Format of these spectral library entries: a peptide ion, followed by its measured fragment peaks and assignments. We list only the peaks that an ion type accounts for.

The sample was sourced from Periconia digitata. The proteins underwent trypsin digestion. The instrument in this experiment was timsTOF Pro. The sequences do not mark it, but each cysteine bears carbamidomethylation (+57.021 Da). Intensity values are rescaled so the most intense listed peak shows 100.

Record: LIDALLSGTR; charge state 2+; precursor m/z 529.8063
333.185  2 "y3"
342.197  4 "b3"
413.241  8 "b4"
420.218  7 "y4"
526.327  2 "b5"
533.301  17 "y5"
646.383  30 "y6"
717.421  20 "y7"
832.446  100 "y8"
945.532  11 "y9"
Assignment confidence: near certain

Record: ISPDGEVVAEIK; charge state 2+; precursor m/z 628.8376
559.333  2 "y5"
658.410  5 "y6"
787.447  2 "y7"
844.471  6 "y8"
959.497  9 "y9"
1038.528  2 "y10-H2O"
1056.557  100 "y10"
1143.602  14 "y11"
Assignment confidence: near certain

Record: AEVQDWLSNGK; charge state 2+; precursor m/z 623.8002
300.151  4 "b3"
405.207  12 "y4"
428.207  5 "b4"
501.258  2 "y5-NH3"
518.287  20 "y5"
526.220  3 "b5-NH3"
529.236  4 "int. VQDW"
543.240  8 "b5"
687.342  2 "y6-NH3"
701.321  4 "a6"
704.366  39 "y6"
729.313  10 "b6"
801.368  2 "y7-H2O"
819.393  95 "y7"
842.403  5 "b7"
911.425  2 "b8-H2O"
929.435  12 "b8"
930.435  26 "y8-NH3"
947.453  100 "y8"
1029.478  12 "y9-NH3"
1046.521  81 "y9"
1100.512  3 "b10"
1157.561  3 "y10-H2O"
1175.558  12 "y10"
Assignment confidence: near certain

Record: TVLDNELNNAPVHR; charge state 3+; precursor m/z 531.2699
359.115  3 "int. DNE"
404.210  5 "y7(2+)"
472.196  7 "int. LDNE"
508.294  46 "y4"
579.331  12 "y5"
582.291  12 "y10(2+)"
655.294  10 "b6-NH3"
672.311  5 "b6"
687.348  5 "y12-H2O(2+)"
693.372  18 "y6"
790.381  3 "y7-NH3"
807.416  59 "y7"
882.406  3 "b8-NH3"
903.470  4 "y8-NH3"
920.501  15 "y8"
1013.490  4 "b9"
1031.530  3 "y9-H2O"
1049.540  11 "y9"
1278.623  27 "y11"
1374.672  33 "y12-NH3"
1391.690  100 "y12"
Assignment confidence: near certain